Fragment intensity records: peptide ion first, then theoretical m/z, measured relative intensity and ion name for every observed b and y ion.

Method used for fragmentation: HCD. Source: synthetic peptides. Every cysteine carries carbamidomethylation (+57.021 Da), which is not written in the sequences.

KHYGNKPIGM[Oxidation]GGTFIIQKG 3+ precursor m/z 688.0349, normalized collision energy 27
204.134=62% [y(2)]
266.161=31% [b(2)]
332.193=23% [y(3)]
429.224=15% [b(3)]
445.277=15% [y(4)]
469.764=15% [b(8)(2+)]
600.289=8% [b(5)]
667.860=15% [y(13)(2+)]
679.338=31% [b(13)(2+)]
728.384=15% [b(6)]
752.872=54% [b(14)(2+)]
809.414=100% [b(15)(2+)]
817.440=31% [y(16)(2+)]
865.956=69% [b(16)(2+)]
898.972=92% [y(17)(2+)]
929.985=62% [b(17)(2+)]
967.501=23% [y(18)(2+)]
1124.577=8% [y(11)]

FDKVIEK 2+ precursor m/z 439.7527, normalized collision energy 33
147.113=100% [y(1)]
263.103=25% [b(2)]
276.155=49% [y(2)]
308.705=18% [y(5)(2+)]
366.219=28% [y(6)(2+)]
366.700=48% [b(6)(2+)]
389.239=75% [y(3)]
391.198=26% [b(3)]
488.308=70% [y(4)]
490.266=59% [b(4)]
603.350=21% [b(5)]
616.403=74% [y(5)]
731.430=87% [y(6)]

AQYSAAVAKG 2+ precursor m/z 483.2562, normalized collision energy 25
200.103=72% [b(2)]
204.134=7% [y(2)]
275.171=9% [y(3)]
363.166=8% [b(3)]
374.240=5% [y(4)]
383.708=1% [y(8)(2+)]
445.277=7% [y(5)]
447.738=4% [y(9)(2+)]
516.314=8% [y(6)]
603.346=29% [y(7)]
766.409=100% [y(8)]

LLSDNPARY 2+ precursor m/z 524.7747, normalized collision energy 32
182.081=30% [y(1)]
227.175=31% [b(2)]
253.640=1% [y(4)(2+)]
310.661=1% [y(5)(2+)]
314.207=3% [b(3)]
338.182=4% [y(2)]
429.234=2% [b(4)]
434.238=2% [b(8)(2+)]
468.233=5% [y(8)(2+)]
506.272=29% [y(4)]
543.277=1% [b(5)]
620.315=30% [y(5)]
735.342=12% [y(6)]
822.374=100% [y(7)]
935.458=14% [y(8)]